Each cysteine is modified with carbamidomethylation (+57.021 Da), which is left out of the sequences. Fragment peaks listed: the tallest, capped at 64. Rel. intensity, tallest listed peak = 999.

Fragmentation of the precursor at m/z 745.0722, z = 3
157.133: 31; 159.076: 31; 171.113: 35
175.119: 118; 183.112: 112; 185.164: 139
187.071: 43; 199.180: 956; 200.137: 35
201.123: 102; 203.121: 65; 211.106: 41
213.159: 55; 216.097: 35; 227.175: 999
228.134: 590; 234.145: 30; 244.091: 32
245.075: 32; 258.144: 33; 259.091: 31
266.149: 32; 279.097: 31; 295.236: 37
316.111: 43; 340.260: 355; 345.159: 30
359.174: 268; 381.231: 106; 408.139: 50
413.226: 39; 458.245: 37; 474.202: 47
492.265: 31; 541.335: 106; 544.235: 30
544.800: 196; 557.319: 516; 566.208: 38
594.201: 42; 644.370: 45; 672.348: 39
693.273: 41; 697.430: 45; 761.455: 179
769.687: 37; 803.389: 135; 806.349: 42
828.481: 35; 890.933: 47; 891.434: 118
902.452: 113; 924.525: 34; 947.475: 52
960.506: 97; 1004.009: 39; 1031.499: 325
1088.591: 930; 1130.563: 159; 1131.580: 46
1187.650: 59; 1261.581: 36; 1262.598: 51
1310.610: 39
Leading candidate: ILLIGEEDYVPYMRPPLSK
Estimated probability: 99%
Formula: C104H165N23O29S
Monoisotopic mass: 2232.1864 Da
Precursor mass error: +3.7 ppm
Bond coverage: 9 of 18
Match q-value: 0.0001
Source protein: Uncharacterized protein (TRIADDRAFT_33763, B3SD55)
Residues: 54-72
Measured neutral mass: 2232.195 Da
Residues the ladder does not order: G5-Y9, P11-Y12, P15-L17, S18-K19
Identified fragments:
157.133: 31 "n/a"; 159.076: 31 "internal-GE-CO"; 171.113: 35 "internal-IG"
175.119: 118 "n/a"; 183.112: 112 "internal-LS-H2O"; 185.164: 139 "n/a"
187.071: 43 "internal-GE"; 199.180: 956 "a(2)"; 200.137: 35 "n/a"
201.123: 102 "internal-LS"; 203.121: 65 "n/a"; 211.106: 41 "n/a"
213.159: 55 "n/a"; 216.097: 35 "n/a"; 227.175: 999 "b(2)"
228.134: 590 "n/a"; 234.145: 30 "y(2)"; 244.091: 32 "n/a"
245.075: 32 "internal-ED"; 258.144: 33 "n/a"; 259.091: 31 "internal-EE"
266.149: 32 "n/a"; 279.097: 31 "internal-DY"; 295.236: 37 "n/a"
316.111: 43 "n/a"; 340.260: 355 "b(3)"; 345.159: 30 "n/a"
359.174: 268 "n/a"; 381.231: 106 "n/a"; 408.139: 50 "internal-EDY"
413.226: 39 "n/a"; 458.245: 37 "n/a"; 474.202: 47 "n/a"
492.265: 31 "n/a"; 541.335: 106 "y(5)"; 544.235: 30 "n/a"
544.800: 196 "y(9)++"; 557.319: 516 "n/a"; 566.208: 38 "n/a"
594.201: 42 "n/a"; 644.370: 45 "n/a"; 672.348: 39 "n/a"
693.273: 41 "n/a"; 697.430: 45 "y(6)"; 761.455: 179 "n/a"
769.687: 37 "n/a"; 803.389: 135 "n/a"; 806.349: 42 "n/a"
828.481: 35 "y(7)"; 890.933: 47 "y(15)++"; 891.434: 118 "n/a"
902.452: 113 "n/a"; 924.525: 34 "n/a"; 947.475: 52 "y(16)++"
960.506: 97 "n/a"; 1004.009: 39 "y(17)++"; 1031.499: 325 "n/a"
1088.591: 930 "y(9)"; 1130.563: 159 "n/a"; 1131.580: 46 "n/a"
1187.650: 59 "y(10)"; 1261.581: 36 "n/a"; 1262.598: 51 "n/a"
1310.610: 39 "n/a"
Probable co-eluting peptide: INMVEVMDPWVR/2 at m/z 744.87, with y(1) 175.12, b(2) 228.13, b(3) 359.17, b(4) 458.25, y(4) 557.32, y(5) 672.35, y(6) 803.39, y(7) 902.45, y(8) 1031.50, y(9) 1130.56

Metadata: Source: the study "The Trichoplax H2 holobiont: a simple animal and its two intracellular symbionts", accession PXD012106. Organism(s): Trichoplax sp. H2. Experimental condition: material: whole animals. Cleaved with trypsin. Setup: Q Exactive, HCD.